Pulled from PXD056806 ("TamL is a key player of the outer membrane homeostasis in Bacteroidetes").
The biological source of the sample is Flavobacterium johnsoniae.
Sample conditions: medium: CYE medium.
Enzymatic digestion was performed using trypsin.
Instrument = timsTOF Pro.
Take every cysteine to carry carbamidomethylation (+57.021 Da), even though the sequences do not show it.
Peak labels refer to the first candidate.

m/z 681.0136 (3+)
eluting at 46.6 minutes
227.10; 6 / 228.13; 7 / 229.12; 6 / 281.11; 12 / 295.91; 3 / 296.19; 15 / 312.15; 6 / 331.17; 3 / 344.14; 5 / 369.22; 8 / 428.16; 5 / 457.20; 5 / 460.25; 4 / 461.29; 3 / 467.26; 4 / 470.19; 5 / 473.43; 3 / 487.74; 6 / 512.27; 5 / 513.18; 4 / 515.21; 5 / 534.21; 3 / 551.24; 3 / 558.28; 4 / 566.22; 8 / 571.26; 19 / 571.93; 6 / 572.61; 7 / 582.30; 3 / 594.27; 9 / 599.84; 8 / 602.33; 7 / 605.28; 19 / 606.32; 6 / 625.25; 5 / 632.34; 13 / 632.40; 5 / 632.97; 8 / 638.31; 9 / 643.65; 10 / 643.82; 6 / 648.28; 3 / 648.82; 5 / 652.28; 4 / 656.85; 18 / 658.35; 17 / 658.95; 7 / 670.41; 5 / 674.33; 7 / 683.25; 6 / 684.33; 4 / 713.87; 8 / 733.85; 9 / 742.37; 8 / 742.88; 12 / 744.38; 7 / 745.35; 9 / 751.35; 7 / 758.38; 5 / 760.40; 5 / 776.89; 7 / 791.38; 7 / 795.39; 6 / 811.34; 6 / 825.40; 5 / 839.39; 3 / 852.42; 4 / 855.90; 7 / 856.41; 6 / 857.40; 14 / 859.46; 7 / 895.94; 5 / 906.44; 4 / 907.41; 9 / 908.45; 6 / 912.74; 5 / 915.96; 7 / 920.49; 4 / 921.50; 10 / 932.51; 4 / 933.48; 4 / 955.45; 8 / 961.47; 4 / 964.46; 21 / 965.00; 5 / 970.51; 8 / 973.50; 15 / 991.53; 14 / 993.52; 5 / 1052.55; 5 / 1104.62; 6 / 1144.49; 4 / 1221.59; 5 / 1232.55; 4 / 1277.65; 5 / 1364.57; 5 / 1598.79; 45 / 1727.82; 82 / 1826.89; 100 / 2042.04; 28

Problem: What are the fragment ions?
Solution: y16 (1826.89), y15 (1727.82), y14 (1598.79), y17^2+ (964.46), y11^2+ (656.85), y8 (973.50), b3-H2O (296.19), y5 (632.34), y13^2+ (742.37), b9 (955.45), y12^2+ (713.87), y14-NH3^2+ (791.38), y15-NH3^2+ (855.90), y7 (859.46), y6 (760.40), VED internal (344.14), b5 (558.28)

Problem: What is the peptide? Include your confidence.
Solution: LTVEDGNPEINVQVDRDK
Reliability: 99%

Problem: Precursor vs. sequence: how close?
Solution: With a calculated m/z of 681.0114, the error comes to +3.2 ppm.